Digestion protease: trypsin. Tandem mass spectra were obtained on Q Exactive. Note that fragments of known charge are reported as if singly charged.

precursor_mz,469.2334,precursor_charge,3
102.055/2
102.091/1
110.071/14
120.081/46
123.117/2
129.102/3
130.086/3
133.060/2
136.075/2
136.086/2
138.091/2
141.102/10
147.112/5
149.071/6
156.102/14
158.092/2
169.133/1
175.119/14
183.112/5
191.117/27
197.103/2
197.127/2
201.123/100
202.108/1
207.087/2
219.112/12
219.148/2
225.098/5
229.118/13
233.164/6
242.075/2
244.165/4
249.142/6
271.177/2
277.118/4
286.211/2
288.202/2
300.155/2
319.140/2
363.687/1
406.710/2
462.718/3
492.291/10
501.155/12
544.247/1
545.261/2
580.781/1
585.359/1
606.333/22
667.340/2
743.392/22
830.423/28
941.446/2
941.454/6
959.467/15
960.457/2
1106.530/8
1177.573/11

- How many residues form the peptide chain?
  12 residues long.

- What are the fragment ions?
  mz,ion
175.119,y1+ +R
288.202,y2+ +L
492.291,y4+ +GF
606.333,y5+ +N
743.392,y6+ +H
830.423,y7+ +S
959.467,y8+ +E
1106.530,y9+ +F
1177.573,y10+ +A
229.118,b2+ +DI
300.155,b3+ +A
158.092,y1-NH3+
271.177,y2-NH3+
363.687,y6-NH3++
406.710,y7-H2O++
941.454,y8-H2O+
545.261,y9-NH3++
580.781,y10-NH3++
201.123,a2+
191.117,internal AF-CO
197.103,internal SH-CO
207.087,internal SH-H2O
219.112,internal AF
225.098,internal SH
277.118,internal FE
319.140,internal NGF
102.055,imm(E)
110.071,imm(H)
120.081,imm(F)

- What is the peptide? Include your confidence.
  DIAFESHNGFLR
Certainty: high

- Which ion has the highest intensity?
  m/z 201.123 = a2+; the first 2 residues (DI), charge 1+, minus CO.

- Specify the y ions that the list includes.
  y1, y2, y4, y5, y6, y7, y8, y9 and y10.